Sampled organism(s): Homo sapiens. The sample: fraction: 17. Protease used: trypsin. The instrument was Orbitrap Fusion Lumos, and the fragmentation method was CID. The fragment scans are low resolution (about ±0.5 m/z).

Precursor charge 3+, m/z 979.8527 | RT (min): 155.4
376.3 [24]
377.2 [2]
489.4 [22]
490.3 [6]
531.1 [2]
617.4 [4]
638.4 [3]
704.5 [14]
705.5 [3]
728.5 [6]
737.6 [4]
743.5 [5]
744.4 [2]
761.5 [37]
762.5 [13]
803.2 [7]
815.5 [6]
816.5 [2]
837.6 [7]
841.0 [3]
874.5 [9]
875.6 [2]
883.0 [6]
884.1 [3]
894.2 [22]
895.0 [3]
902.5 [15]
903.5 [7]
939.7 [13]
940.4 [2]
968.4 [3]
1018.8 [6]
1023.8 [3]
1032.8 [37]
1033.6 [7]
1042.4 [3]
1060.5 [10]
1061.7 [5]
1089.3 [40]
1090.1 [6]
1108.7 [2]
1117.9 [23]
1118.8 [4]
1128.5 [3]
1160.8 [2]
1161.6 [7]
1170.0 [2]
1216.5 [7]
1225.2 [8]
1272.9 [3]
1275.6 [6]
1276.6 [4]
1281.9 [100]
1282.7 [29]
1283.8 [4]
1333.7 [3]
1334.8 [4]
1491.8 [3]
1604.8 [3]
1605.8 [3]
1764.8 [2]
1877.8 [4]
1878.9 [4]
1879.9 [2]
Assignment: [TMT6plex]-AAEGGLSSPEFSELC[Carbamidomethyl]IWLGSQIK[TMT6plex]
How sure: very strong
Mods: a TMT 6/10/11-plex tag on the N-terminus, carbamidomethylation on C15 and a TMT 6/10/11-plex tag on K23; Monoisotopic mass: 2936.5359 Da; Mass error: +0.1 ppm; Share of listed intensity explained: 77%; Backbone bonds with an ion: 15 of 22; Protein match: Protein FAM98B (FAM98B, Q52LJ0); Protein's organism: Homo sapiens; Order not shown by the fragments: A1-L6, P9-E10, S12-E13
Annotation:
- y1 +K[TMT6plex], 376.3
- y2 +I, 489.4
- y3 +Q, 617.4
- y4 +S, 704.5
- y5 +G, 761.5
- y6 +L, 874.5
- y7 +W, 1060.5
- y9 +C[Carbamidomethyl]I, 1333.7
- y15^2, 1018.8
- b6, 728.5
- b7 +S, 815.5
- b8 +S, 902.5
- b10 +PE, 1128.5
- b11 +F, 1275.6
- b11^2, 638.4
- b13 +SE, 1491.8
- b14 +L, 1604.8
- b15 +C[Carbamidomethyl], 1764.8
- b15^2, 883.0
- b16 +I, 1877.8
- b16^2, 939.7
- b17^2 +W, 1032.8
- b18^2 +L, 1089.3
- b19^2 +G, 1117.9
- b21^2 +SQ, 1225.2
- b22^2 +I, 1281.9
- y5-H2O, 743.5
- b19-H2O^2, 1108.7
- y1 M+1, 377.2
- y2 M+1, 490.3
- y4 M+1, 705.5
- y5 M+1, 762.5
- b7 M+1, 816.5
- y6 M+1, 875.6
- b8 M+1, 903.5
- y7 M+1, 1061.7
- b11 M+1, 1276.6
- b14 M+1, 1605.8
- b16 M+1, 1878.9